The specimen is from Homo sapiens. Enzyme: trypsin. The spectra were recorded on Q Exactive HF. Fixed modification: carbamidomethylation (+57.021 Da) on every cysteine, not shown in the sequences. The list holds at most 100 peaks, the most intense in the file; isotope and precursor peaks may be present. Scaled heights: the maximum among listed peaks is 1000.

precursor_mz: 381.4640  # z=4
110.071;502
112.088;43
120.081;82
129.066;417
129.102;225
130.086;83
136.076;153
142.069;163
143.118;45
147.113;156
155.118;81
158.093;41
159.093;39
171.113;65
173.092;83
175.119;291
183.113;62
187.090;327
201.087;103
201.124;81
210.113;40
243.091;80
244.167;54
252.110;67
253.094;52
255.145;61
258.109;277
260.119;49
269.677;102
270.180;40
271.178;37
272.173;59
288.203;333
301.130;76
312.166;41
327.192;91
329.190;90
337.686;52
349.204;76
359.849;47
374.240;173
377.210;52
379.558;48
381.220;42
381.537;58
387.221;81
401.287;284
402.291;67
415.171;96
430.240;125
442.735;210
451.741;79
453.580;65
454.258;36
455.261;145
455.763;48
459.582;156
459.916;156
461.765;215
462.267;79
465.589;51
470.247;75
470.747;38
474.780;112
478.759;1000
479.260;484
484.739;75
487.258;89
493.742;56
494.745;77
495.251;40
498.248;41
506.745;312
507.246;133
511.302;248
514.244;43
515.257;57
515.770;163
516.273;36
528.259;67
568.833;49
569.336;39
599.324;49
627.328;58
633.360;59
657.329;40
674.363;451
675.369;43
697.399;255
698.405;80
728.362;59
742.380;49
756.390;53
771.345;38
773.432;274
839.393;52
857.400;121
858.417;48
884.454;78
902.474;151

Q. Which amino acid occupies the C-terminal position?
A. R, that is, arginine.

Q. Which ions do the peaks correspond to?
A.
* 175.119 = y1 +R
* 288.203 = y2 +I
* 401.287 = y3 +I
* 269.677 = y4++ +H
* 327.192 = y5++ +D
* 568.833 = y9++
* 379.558 = y9+++
* 633.360 = y10++ +E
* 465.589 = y11+++ +E
* 158.093 = y1-NH3
* 271.178 = y2-NH3
* 484.739 = b8-NH3++
* 377.210 = precursor-NH3++++
* 110.071 = Imm-H
* 112.088 = Imm-R-NH3
* 270.180 = y4++ isotope
* 402.291 = y3 isotope
* 569.336 = y9++ isotope

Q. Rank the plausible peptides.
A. KEEIRVDDHIIR [0.99]